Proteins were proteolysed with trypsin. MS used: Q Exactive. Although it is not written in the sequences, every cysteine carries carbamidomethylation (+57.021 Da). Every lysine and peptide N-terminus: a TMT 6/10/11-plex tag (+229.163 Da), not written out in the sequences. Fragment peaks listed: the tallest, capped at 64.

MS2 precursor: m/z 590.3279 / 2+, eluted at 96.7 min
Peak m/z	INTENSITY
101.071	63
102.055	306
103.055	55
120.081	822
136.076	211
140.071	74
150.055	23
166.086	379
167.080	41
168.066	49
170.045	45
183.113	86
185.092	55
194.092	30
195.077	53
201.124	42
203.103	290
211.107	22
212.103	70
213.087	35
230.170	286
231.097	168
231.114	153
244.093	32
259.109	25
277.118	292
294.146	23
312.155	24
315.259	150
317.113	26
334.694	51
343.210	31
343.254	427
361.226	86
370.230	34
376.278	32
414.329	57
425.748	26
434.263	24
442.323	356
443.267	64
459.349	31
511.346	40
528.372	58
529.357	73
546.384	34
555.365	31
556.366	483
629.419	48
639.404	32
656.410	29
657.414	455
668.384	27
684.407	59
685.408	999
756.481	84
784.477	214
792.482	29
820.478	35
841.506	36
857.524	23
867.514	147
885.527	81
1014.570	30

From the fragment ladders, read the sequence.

In neutral form, the 2+ precursor at m/z 590.3279 has a mass of 1178.641 Da.

b series, N-terminal end first, starting from the mass of a proton (1.007):
b1 343.254: +342.247 = L/I with the terminal +229.16
b2 442.323: +99.069 = V
b3 556.366: +114.043 = N
b4 685.408: +129.042 = E
b5 784.477: +99.069 = V
b6 885.527: +101.050 = T
b7 1014.570: +129.043 = E
The gap from the last b ion to the whole peptide (MH+, less water) is 147.07, which corresponds to F

The matching peptide is LVNEVTEF; 1178.639 Da is its calculated mass. The steps do not tell L from I, so the letters chosen there are not shown by the ladders.

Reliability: high
What each peak is: 166.086 y(1), 343.254 b(1), 442.323 b(2), 556.366 b(3), 685.408 b(4), 784.477 b(5), 885.527 b(6), 1014.570 b(7), 277.118 y(2)-H2O, 668.384 b(4)-NH3, 867.514 b(6)-H2O, 315.259 a(1), 414.329 a(2), 528.372 a(3), 657.414 a(4), 756.481 a(5), 857.524 a(6), 183.113 int VT-H2O, 201.124 int VT, 203.103 int TE-CO, 213.087 int TE-H2O, 231.097 int TE, 244.093 int NE, 102.055 imm(E), 120.081 imm(F), 230.170 tag ion